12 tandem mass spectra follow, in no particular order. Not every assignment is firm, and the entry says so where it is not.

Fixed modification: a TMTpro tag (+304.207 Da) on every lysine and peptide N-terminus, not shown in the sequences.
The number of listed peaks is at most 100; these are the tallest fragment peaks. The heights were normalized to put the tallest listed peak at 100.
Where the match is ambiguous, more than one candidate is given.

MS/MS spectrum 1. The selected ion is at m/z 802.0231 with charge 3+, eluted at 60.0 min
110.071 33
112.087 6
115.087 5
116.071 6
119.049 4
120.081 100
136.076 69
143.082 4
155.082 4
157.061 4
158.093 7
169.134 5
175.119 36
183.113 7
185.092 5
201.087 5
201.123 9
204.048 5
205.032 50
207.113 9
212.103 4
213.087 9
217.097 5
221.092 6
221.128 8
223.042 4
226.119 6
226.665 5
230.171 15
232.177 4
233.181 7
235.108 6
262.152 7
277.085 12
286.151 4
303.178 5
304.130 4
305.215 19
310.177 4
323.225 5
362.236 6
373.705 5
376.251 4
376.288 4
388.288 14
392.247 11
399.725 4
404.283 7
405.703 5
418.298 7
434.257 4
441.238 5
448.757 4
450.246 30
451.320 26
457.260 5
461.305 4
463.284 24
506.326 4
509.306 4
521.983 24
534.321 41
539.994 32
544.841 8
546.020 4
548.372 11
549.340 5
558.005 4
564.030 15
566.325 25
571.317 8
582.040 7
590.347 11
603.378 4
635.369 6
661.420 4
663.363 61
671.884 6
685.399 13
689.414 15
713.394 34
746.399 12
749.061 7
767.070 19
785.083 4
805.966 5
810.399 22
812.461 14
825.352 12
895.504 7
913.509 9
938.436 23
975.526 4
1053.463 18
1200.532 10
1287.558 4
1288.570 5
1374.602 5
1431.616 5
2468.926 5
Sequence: SAAEM[+15.9949]YGSSFDLD[-18.0106]YDFQR
Posterior probability: 0.45
Other possibilities: SAAEM[+15.9949]YGSSFDLDYD[-18.0106]FQR, 0.45
The doubt is over which residue is modified.
From protein: Isoform C1 of Heterogeneous nuclear ribonucleoproteins C1/C2 (HNRNPC, P07910-2)
Annotated peaks under the best match: imm(F) (120.081); imm(Y) (136.076); b4 (663.363); b3 (534.321); y1 (175.119); y3 (450.246); b2 (463.284); y7 (938.436); b5 (810.399); cleaved tag (305.215); y8 (1053.463); b5-CH4SO (746.399); y6 (825.352); int EM[+15.9949] (277.085); b1 (392.247); y9 (1200.532); int SF-CO (207.113); y1-NH3 (158.093); imm(R-NH3) (112.087); int YG (221.092); int SF (235.108); a4 (635.369); int AE (201.087); y11 (1374.602); int AA-CO (115.087); y12 (1431.616); y10 13C (1288.570); y2 (303.178); int SF-H2O (217.097); int AA (143.082); y2-NH3 (286.151); a3 (506.326); y10 (1287.558)

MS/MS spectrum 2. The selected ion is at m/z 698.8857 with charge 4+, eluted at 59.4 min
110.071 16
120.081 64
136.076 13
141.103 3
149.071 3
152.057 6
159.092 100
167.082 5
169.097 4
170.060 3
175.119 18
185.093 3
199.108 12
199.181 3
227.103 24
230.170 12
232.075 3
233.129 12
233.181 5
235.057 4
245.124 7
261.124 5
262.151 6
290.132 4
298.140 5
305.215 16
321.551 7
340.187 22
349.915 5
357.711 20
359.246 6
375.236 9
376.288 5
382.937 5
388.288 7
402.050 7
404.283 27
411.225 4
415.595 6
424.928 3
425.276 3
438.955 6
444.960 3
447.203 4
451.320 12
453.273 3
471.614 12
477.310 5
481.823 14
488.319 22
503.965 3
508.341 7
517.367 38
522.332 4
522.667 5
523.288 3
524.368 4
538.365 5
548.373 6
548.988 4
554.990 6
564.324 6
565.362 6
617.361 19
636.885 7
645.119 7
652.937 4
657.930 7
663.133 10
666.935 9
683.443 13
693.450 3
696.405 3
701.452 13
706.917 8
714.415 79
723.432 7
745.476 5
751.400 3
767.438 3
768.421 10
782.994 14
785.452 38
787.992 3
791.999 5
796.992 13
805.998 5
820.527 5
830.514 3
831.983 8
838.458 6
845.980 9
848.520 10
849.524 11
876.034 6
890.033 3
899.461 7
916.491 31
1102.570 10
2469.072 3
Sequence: RKS[+79.9663]LVGTPYWMAPELISR
Posterior probability: 0.98
Modified residues: phosphorylation on S3 | Calculated mass: 2791.5105 Da | Intensity explained: 55% | Backbone bonds with an ion: 10 of 17 | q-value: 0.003 | From protein: Serine/threonine-protein kinase PAK 4 (PAK4, O96013) | Order not shown by the fragments: R1-V5, G6-Y9
Annotated peaks: imm(W) (159.092); y6 (714.415); y7 (785.452); y8 (916.491); int PE (227.103); y4 (488.319); int PEL (340.187); y6^2+ (357.711); y5 (617.361); y1 (175.119); cleaved tag (305.215); b3-H3PO4^2+ (481.823); b9-H3PO4^2+ (796.992); imm(Y) (136.076); int TP (199.108); int PY-CO (233.129); y9 (1102.570); y7-NH3 (768.421); b9^2+ (845.980); y3 (375.236); b7-H3PO4^2+ (666.935); b7-H2O^2+ (706.917); y2-NH3 (245.124); y8-NH3 (899.461); b5^2+ (636.885); b9^3+ (564.324); y2 (262.151); int APE (298.140); b4-H3PO4^2+ (538.365); int PY (261.124); int APEL (411.225); int PYW (447.203); int AP (169.097); y7-H2O (767.438); int PELI (453.273); int AP-CO (141.103); y6-H2O (696.405); b5^3+ (424.928); b10-H3PO4^2+ (890.033)

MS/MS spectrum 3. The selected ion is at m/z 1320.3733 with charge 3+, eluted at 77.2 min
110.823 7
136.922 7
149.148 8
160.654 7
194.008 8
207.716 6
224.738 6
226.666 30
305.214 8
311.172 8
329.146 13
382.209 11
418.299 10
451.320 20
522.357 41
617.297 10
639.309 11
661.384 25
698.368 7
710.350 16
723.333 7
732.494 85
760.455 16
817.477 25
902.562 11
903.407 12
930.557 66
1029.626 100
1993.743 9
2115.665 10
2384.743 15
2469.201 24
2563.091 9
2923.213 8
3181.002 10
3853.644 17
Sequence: IQDVGLVPMGGVM[+15.9949]SGAVPAAAAQEAVEEDIPIAK picked at isotope +1
Posterior probability: 0.45
Other possibilities: IQDVGLVPM[+15.9949]GGVMSGAVPAAAAQEAVEEDIPIAK picked at isotope +1, 0.45; other, 0.10
The doubt is over which residue is modified.
From protein: Large ribosomal subunit protein bL12m (MRPL12, P52815)
Annotated peaks under the best match: b7 (1029.626); y4 (732.494); b6 (930.557); y2 (522.357); b5 (817.477); b3 (661.384); y1 (451.320); b4 (760.455); int AQE (329.146); a6 (902.562); int PAAAA (382.209); b1 (418.299); int PAAA (311.172); cleaved tag (305.214)

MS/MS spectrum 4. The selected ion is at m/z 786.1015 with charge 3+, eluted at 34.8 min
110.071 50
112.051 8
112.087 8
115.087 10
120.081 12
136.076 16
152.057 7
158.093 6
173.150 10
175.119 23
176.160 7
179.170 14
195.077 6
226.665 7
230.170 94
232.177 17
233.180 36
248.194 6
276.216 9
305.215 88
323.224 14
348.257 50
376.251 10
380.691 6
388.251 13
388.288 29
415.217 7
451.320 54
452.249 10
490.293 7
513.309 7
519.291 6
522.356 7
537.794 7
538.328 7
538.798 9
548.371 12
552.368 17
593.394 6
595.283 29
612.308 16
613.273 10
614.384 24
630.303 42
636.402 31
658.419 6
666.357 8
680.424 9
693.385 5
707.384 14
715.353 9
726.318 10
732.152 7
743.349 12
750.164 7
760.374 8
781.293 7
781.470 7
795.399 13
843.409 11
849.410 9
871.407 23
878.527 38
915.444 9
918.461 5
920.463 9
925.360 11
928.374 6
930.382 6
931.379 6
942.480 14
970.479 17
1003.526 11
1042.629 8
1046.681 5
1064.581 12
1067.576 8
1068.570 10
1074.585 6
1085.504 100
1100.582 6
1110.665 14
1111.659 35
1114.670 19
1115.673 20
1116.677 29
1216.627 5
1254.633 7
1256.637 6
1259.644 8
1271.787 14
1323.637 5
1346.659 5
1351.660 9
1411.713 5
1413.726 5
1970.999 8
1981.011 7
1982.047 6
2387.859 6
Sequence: C[+47.9847]RMQVDPQKYK
Posterior probability: 0.90
Modified residues: trioxidation on C1 | Calculated mass: 2355.2861 Da | Intensity explained: 32% | Backbone bonds with an ion: 8 of 10 | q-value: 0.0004 | From protein: Solute carrier family 25 member 3 (SLC25A3, Q00325) | Order not shown by the fragments: C1-R2, P7-Q8
Annotated peaks: b6 (1085.504); cleaved tag (305.215); y1 (451.320); y5^2+ (636.402); b2-NH3 (595.283); y2 (614.384); b4 (871.407); b5 (970.479); imm(Y) (136.076); b2 (612.308); a5 (942.480); y5 (1271.787); b3 (743.349); a4 (843.409); b3-NH3 (726.318); a3 (715.353); imm(R-NH3) (112.087); int PQK (658.419); y3 (1046.681)

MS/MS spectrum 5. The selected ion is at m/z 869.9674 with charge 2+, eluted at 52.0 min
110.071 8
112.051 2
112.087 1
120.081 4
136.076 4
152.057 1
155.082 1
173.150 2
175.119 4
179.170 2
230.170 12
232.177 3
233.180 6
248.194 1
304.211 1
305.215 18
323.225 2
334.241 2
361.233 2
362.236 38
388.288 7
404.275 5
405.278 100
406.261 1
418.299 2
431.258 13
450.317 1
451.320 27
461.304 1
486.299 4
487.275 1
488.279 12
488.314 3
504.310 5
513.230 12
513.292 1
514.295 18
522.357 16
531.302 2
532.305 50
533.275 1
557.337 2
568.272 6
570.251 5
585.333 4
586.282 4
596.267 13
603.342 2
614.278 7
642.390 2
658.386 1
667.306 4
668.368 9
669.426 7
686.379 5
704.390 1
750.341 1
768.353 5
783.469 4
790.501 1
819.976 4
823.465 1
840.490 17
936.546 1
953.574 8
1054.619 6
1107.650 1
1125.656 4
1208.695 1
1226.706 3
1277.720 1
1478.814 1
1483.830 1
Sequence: GC[+47.9847]TATLGNFAK
Posterior probability: 0.90
Modified residues: trioxidation on C2 | Calculated mass: 1737.9217 Da | Intensity explained: 38% | Backbone bonds with an ion: 10 of 10 | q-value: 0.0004 | From protein: Small ribosomal subunit protein uS5 (RPS2, P15880) | Order not shown by the fragments: none
Annotated peaks: b1 (362.236); y1 (451.320); cleaved tag (305.215); y5 (840.490); y2 (522.357); b3-H2O (596.267); b2 (513.230); y6 (953.574); b3 (614.278); y3 (669.426); y7 (1054.619); b5-H2O (768.353); y4 (783.469); imm(F) (120.081); y8 (1125.656); b4-H2O (667.306); a3 (586.282); y9 (1226.706); a1 (334.241); y6-NH3 (936.546); y8-H2O (1107.650); y9-H2O (1208.695); y5-NH3 (823.465)

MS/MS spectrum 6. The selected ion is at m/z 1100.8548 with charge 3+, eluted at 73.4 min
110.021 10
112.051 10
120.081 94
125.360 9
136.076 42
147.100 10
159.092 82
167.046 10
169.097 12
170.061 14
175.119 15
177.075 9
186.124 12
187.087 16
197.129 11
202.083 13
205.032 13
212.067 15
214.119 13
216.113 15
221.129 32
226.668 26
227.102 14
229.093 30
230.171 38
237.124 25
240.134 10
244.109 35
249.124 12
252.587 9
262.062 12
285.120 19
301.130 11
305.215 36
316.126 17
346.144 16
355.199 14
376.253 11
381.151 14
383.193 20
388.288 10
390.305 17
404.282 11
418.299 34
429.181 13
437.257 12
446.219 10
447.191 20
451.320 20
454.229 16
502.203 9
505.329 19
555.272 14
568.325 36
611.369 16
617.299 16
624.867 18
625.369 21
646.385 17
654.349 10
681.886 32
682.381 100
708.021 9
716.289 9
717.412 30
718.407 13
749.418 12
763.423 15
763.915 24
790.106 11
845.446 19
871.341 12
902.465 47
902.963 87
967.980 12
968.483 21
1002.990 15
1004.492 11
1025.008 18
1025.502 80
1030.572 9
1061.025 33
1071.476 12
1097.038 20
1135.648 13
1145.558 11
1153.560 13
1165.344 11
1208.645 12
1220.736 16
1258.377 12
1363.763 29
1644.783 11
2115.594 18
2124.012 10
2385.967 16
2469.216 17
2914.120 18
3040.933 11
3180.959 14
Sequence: ISPDRVYIN[+0.9840]YYDMNAANVGWNNSTFA
Posterior probability: 0.98
Modified residues: deamidation on N9 | Calculated mass: 3299.5518 Da | Intensity explained: 53% | Backbone bonds with an ion: 15 of 25 | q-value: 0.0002 | From protein: Macrophage migration inhibitory factor (MIF, P14174) | Order not shown by the fragments: P3-D4, V6-Y7, A16-N17, V18-T24, F25-A26
Annotated peaks: b9^2+ (682.381); imm(F) (120.081); b12^2+ (902.963); imm(W) (159.092); b14^2+ (1025.502); imm(Y) (136.076); cleaved tag (305.215); b7^2+ (568.325); int GW (244.109); b1 (418.299); b15^2+ (1061.025); int TF-CO (221.129); int NN (229.093); b4 (717.412); b9 (1363.763); y2 (237.124); b10^2+ (763.915); b8^2+ 13C (625.369); b13^2+ (968.483); b11^2+ (845.446); b2 (505.329); b8^2+ (624.867); a1 (390.305); int NNS (316.126); int GW-CO (216.113); int NV (214.119); b17^2+ (1153.560); b7 (1135.648); int NS (202.083); int NV-CO (186.124); int TF (249.124); b5^2+ (437.257); int WN (301.130); int WNNS (502.203)

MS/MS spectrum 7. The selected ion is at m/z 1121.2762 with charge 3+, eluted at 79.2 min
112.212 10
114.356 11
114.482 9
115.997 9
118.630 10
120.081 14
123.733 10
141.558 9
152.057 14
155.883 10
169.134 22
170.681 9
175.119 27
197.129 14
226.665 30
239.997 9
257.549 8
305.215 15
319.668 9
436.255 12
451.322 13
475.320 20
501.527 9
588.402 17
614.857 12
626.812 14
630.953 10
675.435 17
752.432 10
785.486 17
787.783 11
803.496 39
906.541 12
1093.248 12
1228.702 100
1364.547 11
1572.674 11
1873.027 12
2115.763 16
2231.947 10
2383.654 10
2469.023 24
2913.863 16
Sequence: GLLSQPGPSSLM[+15.9949]PVLGYDPPQLYLTQLR picked at isotope +1
Posterior probability: 0.85
Other possibilities: other, 0.15
Modified residues: oxidation on M12 | Calculated mass: 3359.8124 Da | Intensity explained: 29% | Backbone bonds with an ion: 8 of 27 | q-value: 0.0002 | From protein: Nucleolar protein 6 (NOL6, Q9H6R4) | Order not shown by the fragments: G1-L2, P6-M12, P13-D18, P19-Q21, L22-L27
Annotated peaks: b5 (803.496); y1 (175.119); b2 (475.320); b4 (675.435); b5-H2O (785.486); b3 (588.402); cleaved tag (305.215); y7 (906.541); int PPQL (436.255); y16 (1873.027); y10^2+ (614.857)

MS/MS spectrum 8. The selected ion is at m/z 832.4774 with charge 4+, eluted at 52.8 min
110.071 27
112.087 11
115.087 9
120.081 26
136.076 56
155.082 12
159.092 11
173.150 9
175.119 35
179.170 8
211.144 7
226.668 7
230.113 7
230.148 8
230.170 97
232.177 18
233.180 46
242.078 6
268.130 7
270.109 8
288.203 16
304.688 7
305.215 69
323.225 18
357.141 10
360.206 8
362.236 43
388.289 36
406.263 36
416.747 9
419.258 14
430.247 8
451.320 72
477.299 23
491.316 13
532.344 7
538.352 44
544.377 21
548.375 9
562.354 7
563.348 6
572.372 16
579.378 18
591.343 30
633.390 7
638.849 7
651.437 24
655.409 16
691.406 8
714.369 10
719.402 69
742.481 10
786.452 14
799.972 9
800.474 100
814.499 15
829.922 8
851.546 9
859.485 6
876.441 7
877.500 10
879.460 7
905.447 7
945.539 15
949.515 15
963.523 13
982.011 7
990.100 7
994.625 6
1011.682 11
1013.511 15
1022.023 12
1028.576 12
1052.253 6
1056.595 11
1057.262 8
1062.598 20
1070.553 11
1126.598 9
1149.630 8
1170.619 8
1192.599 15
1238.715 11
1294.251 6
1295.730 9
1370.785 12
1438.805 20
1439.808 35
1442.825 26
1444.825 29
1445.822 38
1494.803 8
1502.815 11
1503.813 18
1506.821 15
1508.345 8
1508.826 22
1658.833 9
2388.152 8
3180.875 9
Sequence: TANQLMNDFAEKETLKQK picked at isotope +1
Posterior probability: 0.98
Modified residues: only the fixed ones | Calculated mass: 3324.8858 Da | Intensity explained: 24% | Backbone bonds with an ion: 9 of 17 | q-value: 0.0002 | From protein: DNA repair protein RAD50 (RAD50, Q92878) | Order not shown by the fragments: L5-M6, N7-D8, F9-L15
Annotated peaks: y1 (451.320); b4 (719.402); cleaved tag (305.215); b1 (406.263); b3 (591.343); imm(F) (120.081); b2 (477.299); y2 (579.378); b8 (1192.599); b6 (963.523); y3 (1011.682); y13-H2O^2+ (1238.715); y14-NH3^2+ (1295.730); a4 (691.406); y2-NH3 (562.354); a3 (563.348)

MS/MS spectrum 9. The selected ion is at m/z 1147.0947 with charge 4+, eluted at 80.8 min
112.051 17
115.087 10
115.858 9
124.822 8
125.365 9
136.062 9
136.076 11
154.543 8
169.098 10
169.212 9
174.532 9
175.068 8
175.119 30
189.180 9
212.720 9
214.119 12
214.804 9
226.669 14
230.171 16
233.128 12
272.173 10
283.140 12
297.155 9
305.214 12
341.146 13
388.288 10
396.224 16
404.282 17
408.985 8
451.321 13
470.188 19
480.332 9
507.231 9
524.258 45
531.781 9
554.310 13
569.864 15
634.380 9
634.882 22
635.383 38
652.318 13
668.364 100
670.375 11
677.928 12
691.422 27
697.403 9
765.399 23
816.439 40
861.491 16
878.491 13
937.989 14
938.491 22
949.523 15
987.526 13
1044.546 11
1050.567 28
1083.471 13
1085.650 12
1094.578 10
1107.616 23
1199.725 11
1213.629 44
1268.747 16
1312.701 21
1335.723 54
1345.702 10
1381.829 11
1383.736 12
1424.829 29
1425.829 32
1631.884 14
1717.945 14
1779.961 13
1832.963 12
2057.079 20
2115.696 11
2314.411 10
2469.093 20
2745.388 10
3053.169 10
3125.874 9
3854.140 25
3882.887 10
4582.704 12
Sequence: RALEAFDLDPAQWGVNVQPYSGSPANLAVYTALLQPHDR picked at isotope +1
Posterior probability: 0.70
Other possibilities: RALEAFDLDPAQWGVNVQPYSGSPAN[+0.9840]LAVYTALLQPHDR, 0.15; other, 0.15
The extra dalton could be deamidation or an isotope peak.
From protein: Serine hydroxymethyltransferase, mitochondrial (SHMT2, P34897)
Annotated peaks under the best match: b9^2+ (668.364); b9 (1335.723); y4 (524.258); y10 (1213.629); b12^2+ (816.439); y1 (175.119); y9 (1050.567); y6 (765.399); b7 (1107.616); b14^2+ 13C (938.491); y11 (1312.701); int PANL (396.224); y8 (949.523); b12 (1631.884); b14^2+ (937.989); y7 (878.491); y5 (652.318); b7^2+ (554.310); b15^2+ (987.526); y12 (1383.736); cleaved tag (305.214); int PAN (283.140); b16^2+ (1044.546); imm(Y) (136.076); int PAQ (297.155); y4-NH3 (507.231)

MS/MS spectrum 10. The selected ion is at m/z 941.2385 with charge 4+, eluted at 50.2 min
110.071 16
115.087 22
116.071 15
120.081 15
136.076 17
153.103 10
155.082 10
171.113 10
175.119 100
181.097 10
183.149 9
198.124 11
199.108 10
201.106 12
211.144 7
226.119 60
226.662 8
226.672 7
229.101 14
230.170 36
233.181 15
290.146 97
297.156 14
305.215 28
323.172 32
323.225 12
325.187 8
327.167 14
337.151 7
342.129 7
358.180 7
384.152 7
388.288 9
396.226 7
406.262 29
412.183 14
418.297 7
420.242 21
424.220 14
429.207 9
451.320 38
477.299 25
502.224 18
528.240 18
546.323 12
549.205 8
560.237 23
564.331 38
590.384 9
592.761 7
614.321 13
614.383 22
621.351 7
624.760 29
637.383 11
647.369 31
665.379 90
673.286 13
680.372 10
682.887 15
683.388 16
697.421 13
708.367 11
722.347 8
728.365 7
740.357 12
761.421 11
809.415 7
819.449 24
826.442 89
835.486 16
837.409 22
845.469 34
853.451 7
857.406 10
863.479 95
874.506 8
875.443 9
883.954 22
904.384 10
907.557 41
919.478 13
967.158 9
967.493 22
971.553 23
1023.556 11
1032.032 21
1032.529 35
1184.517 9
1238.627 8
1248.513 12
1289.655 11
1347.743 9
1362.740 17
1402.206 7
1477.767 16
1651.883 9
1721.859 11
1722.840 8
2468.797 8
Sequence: TASTPTPPQTGGGLEPQAN[+0.9840]GETPQVAVIVRPDDR
Posterior probability: 0.90
Modified residues: deamidation on N19 | Calculated mass: 3760.9193 Da | Intensity explained: 58% | Backbone bonds with an ion: 14 of 33 | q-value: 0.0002 | From protein: Eukaryotic translation initiation factor 4 gamma 1 (EIF4G1, Q04637) | Order not shown by the fragments: P5-T6, P7-T10, G11-E15, P16-Q17, G20-T22, P23-R30, P31-D32
Annotated peaks: y1 (175.119); y2 (290.146); b6 (863.479); b4 (665.379); y15^2+ (826.442); int PQ (226.119); b3 (564.331); y19^2+ 13C (1032.529); b6-H2O (845.469); int PPQ (323.172); b4-H2O (647.369); b1 (406.262); cleaved tag (305.215); b2 (477.299); y16^2+ (883.954); y28^3+ 13C (967.493); y19^2+ (1032.032); y4 (502.224); a6 (835.486); y12^2+ 13C (683.388); y12^2+ (682.887); int TPPQ (424.220); int PQT (327.167); int PQAN[+0.9840] (412.183); int PQA (297.156); y17^2+ (919.478); b3-H2O (546.323); a4 (637.383); y9-NH3 (1023.556); int PQ-CO (198.124); int GL (171.113); int TP (199.108); int TP-H2O (181.097); y12-NH3 (1347.743); y15 (1651.883); y28^3+ (967.158); y16-NH3^2+ (875.443); int PQV (325.187); y24^2+ (1238.627); int PQVA (396.226); y7-NH3 (853.451)

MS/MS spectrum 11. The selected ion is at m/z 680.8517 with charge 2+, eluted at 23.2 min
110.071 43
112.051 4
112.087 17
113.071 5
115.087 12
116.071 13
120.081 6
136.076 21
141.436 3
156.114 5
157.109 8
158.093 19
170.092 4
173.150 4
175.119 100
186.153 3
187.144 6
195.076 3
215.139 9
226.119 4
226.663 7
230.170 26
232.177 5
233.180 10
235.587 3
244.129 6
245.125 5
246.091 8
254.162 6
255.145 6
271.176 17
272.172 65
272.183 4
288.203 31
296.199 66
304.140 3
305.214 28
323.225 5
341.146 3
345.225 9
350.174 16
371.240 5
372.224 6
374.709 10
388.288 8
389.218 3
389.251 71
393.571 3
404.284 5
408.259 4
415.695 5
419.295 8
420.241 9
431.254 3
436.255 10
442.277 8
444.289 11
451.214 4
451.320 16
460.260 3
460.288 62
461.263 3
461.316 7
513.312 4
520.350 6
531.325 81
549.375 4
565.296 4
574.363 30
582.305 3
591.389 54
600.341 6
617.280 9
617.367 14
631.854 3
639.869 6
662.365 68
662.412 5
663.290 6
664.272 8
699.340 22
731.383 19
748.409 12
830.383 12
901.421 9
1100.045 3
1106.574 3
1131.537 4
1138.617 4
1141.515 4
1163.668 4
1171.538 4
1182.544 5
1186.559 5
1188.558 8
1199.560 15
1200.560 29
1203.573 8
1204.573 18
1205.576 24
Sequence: RSC[+47.9847]MAATLR
Posterior probability: 0.90
Modified residues: trioxidation on C3 | Calculated mass: 1359.6923 Da | Intensity explained: 43% | Backbone bonds with an ion: 7 of 8 | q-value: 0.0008 | From protein: Nuclear RNA export factor 1 (NXF1, Q9UBU9) | Order not shown by the fragments: S2-C3
Annotated peaks: y1 (175.119); y5 (531.325); y3 (389.251); y6 (662.365); y4 (460.288); y2 (288.203); cleaved tag (305.214); b3 (699.340); y1-NH3 (158.093); imm(R-NH3) (112.087); y2-NH3 (271.176); b4 (830.383); b5 (901.421); y1-H2O (157.109); y4-H2O (442.277); b1 (461.316); y3-NH3 (372.224); a2 (520.350); int AAT (244.129); b4^2+ (415.695); y3-H2O (371.240); int AAT-H2O (226.119); y5-H2O (513.312); b5^2+ (451.214)

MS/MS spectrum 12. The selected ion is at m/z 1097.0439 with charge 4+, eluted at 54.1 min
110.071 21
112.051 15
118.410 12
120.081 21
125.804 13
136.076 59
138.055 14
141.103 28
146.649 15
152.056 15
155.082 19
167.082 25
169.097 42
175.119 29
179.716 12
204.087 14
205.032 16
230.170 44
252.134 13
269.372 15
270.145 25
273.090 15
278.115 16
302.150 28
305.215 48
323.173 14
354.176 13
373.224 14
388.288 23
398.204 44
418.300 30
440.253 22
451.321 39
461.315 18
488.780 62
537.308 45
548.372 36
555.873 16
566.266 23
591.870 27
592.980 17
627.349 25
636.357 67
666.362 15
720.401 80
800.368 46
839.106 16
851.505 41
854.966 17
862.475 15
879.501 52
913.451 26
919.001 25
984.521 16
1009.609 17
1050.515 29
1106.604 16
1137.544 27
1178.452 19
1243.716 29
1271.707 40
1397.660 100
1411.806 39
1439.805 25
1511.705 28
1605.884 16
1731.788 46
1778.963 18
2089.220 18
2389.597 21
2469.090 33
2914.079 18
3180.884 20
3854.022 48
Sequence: RPSYAPPPTPAPATQMPSTPGFVGYNPYSHLAYNNYR picked at isotope +1
Posterior probability: 0.99
Modified residues: only the fixed ones | Calculated mass: 4383.1496 Da | Intensity explained: 65% | Backbone bonds with an ion: 18 of 36 | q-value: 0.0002 | From protein: SWI/SNF-related matrix-associated actin-dependent regulator of chromatin subfamily E member 1 (SMARCE1, Q969G3) | Order not shown by the fragments: P2-A5, P8-T9, P10-A11, P12-T14, P17-V23, G24-Y25, P27-Y28, A32-Y33, N34-Y36
Annotated peaks: y11 (1397.660); b11^2+ (720.401); b9^2+ (636.357); b6^2+ (488.780); imm(Y) (136.076); b5 (879.501); cleaved tag (305.215); y14 (1731.788); y6 (800.368); b7^2+ (537.308); int PATQ (398.204); int AP (169.097); a5 (851.505); b9 (1271.707); a11 (1411.806); y1 (175.119); a9 (1243.716); y8 (1050.515); y12 (1511.705); int AP-CO (141.103); int PGF (302.150); y9 (1137.544); y7 (913.451); int TPA (270.145); b15^2+ (919.001); b11 (1439.805); b9-H2O^2+ (627.349); y4 (566.266); b5^2+ (440.253); imm(F) (120.081); imm(H) (110.071); int PG (155.082); b1 (461.315); b14^2+ (854.966); b16^2+ (984.521); int YN (278.115); b5-NH3 (862.475); int TPA-H2O (252.134)

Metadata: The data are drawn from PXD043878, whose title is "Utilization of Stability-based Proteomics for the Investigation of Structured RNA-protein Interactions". Taxon: Homo sapiens. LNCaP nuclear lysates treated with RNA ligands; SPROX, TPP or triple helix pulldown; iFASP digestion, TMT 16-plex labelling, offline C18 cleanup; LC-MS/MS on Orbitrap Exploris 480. Conditions of this sample: strain: LNCaP; material: nuclear lysate. Proteins were cut into peptides with trypsin. Run on Orbitrap Exploris 480, fragmented with HCD.